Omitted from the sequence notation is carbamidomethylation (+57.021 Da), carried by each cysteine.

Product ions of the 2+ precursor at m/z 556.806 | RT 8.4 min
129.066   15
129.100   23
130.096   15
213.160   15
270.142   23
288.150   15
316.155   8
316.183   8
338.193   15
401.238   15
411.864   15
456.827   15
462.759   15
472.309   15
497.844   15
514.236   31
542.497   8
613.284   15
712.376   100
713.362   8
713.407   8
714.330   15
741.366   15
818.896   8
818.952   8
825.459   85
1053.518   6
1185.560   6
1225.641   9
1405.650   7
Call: STVLVVSHDR - probable
PTMs: none
Molecular formula: C47H81N15O16
Theoretical neutral mass: 1111.5986 Da
Bond coverage: 4 of 9
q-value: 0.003
Measured neutral mass: 1111.597 Da
Marked peaks: 712.376 -> y_6 | 825.459 -> y_7 | 514.236 -> y_4 | 270.142 -> b_3-18 | 213.160 -> internal-VL | 401.238 -> b_4 | 462.759 -> y_8^2

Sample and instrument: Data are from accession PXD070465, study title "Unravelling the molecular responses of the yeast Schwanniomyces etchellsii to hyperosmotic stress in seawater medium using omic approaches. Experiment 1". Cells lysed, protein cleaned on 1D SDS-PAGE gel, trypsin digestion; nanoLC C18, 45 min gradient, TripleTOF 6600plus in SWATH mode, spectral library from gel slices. Experimental condition: organism: Schwanniomyces etchellsii; strain: CECT 11406; material: yeast cells. Cleaved with trypsin. The experiment used TripleTOF 6600+ as its mass spectrometer.